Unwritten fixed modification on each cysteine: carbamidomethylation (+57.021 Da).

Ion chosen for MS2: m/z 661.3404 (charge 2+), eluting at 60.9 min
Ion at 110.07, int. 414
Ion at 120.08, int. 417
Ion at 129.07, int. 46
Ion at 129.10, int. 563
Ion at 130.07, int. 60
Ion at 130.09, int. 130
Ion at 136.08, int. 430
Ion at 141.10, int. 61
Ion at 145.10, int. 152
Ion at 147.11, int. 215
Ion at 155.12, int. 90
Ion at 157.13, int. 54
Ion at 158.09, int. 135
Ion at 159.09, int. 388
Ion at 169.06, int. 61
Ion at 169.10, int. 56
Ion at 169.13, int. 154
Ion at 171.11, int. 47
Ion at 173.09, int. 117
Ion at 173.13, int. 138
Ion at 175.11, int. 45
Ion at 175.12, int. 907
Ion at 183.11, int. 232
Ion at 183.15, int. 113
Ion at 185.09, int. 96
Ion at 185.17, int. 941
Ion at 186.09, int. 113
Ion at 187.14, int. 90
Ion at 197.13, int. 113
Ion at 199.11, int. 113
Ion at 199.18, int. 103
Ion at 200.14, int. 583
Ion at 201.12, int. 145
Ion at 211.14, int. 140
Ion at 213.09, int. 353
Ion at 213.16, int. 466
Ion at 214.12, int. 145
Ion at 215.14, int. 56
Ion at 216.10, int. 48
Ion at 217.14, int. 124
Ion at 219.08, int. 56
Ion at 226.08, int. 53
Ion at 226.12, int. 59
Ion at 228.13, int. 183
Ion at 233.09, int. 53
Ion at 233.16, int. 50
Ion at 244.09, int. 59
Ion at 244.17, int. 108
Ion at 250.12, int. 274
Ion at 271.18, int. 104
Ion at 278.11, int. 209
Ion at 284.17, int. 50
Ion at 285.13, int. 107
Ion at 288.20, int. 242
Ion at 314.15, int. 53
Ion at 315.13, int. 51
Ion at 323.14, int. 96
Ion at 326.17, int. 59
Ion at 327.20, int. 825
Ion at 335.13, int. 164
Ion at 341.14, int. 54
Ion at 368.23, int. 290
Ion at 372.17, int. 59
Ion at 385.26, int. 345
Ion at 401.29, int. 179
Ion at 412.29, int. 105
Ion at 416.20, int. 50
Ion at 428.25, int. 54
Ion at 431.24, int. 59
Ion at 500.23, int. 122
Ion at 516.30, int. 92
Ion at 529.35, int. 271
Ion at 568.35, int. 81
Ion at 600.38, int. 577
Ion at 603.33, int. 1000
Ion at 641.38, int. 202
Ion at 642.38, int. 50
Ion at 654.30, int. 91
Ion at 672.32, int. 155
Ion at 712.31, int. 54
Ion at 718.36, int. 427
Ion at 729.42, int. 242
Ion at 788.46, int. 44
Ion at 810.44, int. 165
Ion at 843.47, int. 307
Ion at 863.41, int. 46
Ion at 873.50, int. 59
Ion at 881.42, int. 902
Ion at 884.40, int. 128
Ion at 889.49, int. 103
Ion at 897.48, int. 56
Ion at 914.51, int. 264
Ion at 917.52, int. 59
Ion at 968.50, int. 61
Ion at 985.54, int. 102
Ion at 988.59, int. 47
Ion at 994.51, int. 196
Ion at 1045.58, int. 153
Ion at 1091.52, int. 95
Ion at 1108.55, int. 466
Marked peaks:
- immonium Y, 136.08
- y1-NH3, 158.09
- y1, 175.12
- int(PL-CO), 183.15
- a2, 185.17
- int(NI-CO), 200.14
- int(PL), 211.14
- b2, 213.16
- int(VN), 214.12
- int(SM), 219.08
- int(NI), 228.13
- y2-NH3, 271.18
- y2, 288.20
- b3, 327.20
- y3-NH3, 368.23
- y3, 385.26
- y4, 516.30
- y5, 603.33
- y6, 718.36
- y7-H2O, 863.41
- y7, 881.42
- y8, 994.51
- y9-NH3, 1091.52
- y9, 1108.55
Likeliest peptide: LVNIYDSMPLR at M+1
How sure: 0.90
Modifications: none | Protein match: Exostosin-like 2 (EXTL2, Q9UBQ6) | Species: Homo sapiens | Measured neutral mass: 1320.666 Da (M+1 peak) | Residues whose order the peaks leave open: L1-V2

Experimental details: Organism of origin: Homo sapiens. Protease: trypsin. Method used for fragmentation: HCD.